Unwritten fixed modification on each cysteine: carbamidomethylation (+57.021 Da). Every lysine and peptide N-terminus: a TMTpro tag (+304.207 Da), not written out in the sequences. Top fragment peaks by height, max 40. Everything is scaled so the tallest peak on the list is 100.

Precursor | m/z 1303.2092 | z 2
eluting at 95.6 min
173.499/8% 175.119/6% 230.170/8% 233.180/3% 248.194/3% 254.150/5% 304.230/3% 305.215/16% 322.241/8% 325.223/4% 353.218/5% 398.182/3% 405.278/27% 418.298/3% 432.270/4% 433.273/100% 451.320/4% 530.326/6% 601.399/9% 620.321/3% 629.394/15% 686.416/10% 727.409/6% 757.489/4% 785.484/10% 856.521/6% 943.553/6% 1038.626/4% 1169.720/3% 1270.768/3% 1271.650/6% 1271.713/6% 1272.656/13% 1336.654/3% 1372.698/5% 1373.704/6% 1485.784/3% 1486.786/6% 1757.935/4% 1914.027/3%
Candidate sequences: {"QPVGVASIITPWNFPSAM[+15.9949]ITR": "98%"}
PTMs: oxidation on M18 | Error: -0.8 ppm | Bonds covered: 10 of 20 | Source protein: Succinate-semialdehyde dehydrogenase, mitochondrial (Aldh5a1, P51650) | Location: 181-201 | Precursor neutral mass: 2604.404 Da | Stretches of unproven order: P11-T20
Fragment assignments:
433.273 b1
405.278 a1
305.215 tag ion
629.394 b3
686.416 b4
785.484 b5
601.399 a3
1373.704 y12-CH4SO 13C
856.521 b6
530.326 b2
943.553 b7
727.409 y7-CH4SO
1271.650 y11-CH4SO
175.119 y1
254.150 internal-PVG
353.218 internal-PVGV
1372.698 y12-CH4SO
757.489 a5
1038.626 b8-H2O
398.182 internal-PWN
1169.720 b9
1485.784 y13-CH4SO
1270.768 b10

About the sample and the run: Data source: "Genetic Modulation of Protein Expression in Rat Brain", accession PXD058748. Sample source (organism): Rattus norvegicus. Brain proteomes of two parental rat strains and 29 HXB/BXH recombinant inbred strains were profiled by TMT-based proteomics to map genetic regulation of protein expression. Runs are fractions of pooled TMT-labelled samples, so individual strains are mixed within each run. Experimental condition: material: whole brain. Proteolysis: trypsin. For these measurements the instrument was Orbitrap Fusion and fragmentation was done by HCD.